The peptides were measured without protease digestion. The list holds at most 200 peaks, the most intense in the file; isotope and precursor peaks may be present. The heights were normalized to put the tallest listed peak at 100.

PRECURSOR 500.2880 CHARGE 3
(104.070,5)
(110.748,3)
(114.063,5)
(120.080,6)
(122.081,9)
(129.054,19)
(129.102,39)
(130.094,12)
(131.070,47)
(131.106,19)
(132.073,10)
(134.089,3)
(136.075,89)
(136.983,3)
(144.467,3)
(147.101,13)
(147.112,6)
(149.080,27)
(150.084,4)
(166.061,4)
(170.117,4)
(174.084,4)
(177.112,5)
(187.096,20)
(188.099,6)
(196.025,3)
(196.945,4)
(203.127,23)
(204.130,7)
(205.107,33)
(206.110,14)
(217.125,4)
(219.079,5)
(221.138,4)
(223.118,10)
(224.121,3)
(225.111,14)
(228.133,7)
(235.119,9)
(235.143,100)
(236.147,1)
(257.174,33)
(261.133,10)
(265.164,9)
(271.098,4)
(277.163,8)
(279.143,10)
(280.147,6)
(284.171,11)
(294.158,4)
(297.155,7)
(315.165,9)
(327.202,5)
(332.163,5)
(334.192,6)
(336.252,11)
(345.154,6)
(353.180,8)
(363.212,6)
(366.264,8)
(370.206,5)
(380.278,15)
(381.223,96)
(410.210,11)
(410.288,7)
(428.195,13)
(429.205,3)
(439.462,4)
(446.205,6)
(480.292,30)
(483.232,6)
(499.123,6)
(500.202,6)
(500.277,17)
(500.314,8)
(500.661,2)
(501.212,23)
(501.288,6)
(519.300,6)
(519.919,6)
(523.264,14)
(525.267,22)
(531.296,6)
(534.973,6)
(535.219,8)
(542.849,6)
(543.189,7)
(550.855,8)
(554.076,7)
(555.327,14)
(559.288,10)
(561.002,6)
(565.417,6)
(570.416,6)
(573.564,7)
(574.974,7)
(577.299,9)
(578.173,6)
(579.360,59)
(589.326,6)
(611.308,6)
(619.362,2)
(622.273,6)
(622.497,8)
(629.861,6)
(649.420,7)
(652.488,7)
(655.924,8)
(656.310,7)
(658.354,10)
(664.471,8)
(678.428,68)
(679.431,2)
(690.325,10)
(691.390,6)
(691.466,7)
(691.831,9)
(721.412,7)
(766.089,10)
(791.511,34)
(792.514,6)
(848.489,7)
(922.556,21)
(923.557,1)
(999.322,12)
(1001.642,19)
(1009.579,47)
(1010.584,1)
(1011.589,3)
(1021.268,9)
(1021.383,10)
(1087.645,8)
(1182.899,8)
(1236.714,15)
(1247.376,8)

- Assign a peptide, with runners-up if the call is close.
  YVGGISMLVVVPHK
Estimated confidence: 99%
Close rivals: n/a

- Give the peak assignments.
    129.102 y1-H2O
  136.075 imm Y
  147.112 y1
  219.079 internal-SM
  228.133 internal-GGI
  235.119 internal-PH
  235.143 a2
  236.147 a2 isotope
  284.171 y2
  315.165 internal-GGIS
  327.202 internal-VGGI
  332.163 internal-ISM
  363.212 y3-H2O
  381.223 y3
  480.292 y4
  559.288 b6-H2O
  577.299 b6
  579.360 y5
  678.428 y6
  679.431 y6 isotope
  690.325 b7-H2O
  791.511 y7
  792.514 y7 isotope
  922.556 y8
  923.557 y8 isotope
  1009.579 y9
  1010.584 y9 isotope
  1236.714 y12